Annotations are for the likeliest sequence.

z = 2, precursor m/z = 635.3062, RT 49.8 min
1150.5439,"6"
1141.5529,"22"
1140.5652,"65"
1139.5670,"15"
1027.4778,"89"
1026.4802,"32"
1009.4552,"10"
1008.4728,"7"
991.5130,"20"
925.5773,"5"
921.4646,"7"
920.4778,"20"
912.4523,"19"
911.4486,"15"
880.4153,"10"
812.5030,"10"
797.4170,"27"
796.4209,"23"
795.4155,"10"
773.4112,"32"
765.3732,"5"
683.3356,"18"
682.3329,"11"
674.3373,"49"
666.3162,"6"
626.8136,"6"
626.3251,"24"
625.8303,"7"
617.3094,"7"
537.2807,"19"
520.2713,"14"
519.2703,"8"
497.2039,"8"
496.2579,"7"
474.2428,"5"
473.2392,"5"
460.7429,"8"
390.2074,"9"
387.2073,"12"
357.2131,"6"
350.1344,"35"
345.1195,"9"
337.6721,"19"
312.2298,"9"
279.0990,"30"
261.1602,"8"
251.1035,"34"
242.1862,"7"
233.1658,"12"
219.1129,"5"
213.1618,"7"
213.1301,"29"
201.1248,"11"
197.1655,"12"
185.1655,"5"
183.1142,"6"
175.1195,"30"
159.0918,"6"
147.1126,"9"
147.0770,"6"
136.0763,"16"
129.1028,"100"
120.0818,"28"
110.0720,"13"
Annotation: y_1 +R 175.12, y_3 +SQ 390.21, y_4 +F 537.28, y_5 +H 674.34, y_5^2 337.67, y_6 +V 773.41, y_6^2 387.21, y_7 +F 920.48, y_7^2 460.74, y_8 +A 991.51, y_8^2 496.26, b_2 +DY 279.10, b_3 +A 350.13, b_4 +F 497.20, b_7 +VHF 880.42, y_4-H2O 519.27, a_2 251.10, imm H 110.07, imm F 120.08, imm Y 136.08
Putative peptide: DYAFVHFSQR
Confidence: confident
Other candidates: none
Molecular formula: C59H80N16O16
Precursor mass error: +3.2 ppm
Share of listed intensity explained: 36%
Bond coverage: 7 of 9
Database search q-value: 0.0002
Source protein: APOBEC1 complementation factor (a1cf, A0AB32TZ00)
Location: 267-276
Species: Danio rerio
Order not fixed by the main ion series: D1-Y2, S8-Q9

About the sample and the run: Organism(s): Danio rerio. GI tract homogenized in 1% SDS with sonication; proteins run ~2 cm into 12% SDS-PAGE, in-gel reduction, alkylation and trypsin digestion; peptides extracted with formic acid/acetonitrile; label-free LC-MS/MS on Q Exactive HF. Conditions of this sample: material: gastrointestinal tract. Proteins were cut into peptides with trypsin. Tandem mass spectra were obtained on Q Exactive HF by means of HCD fragmentation.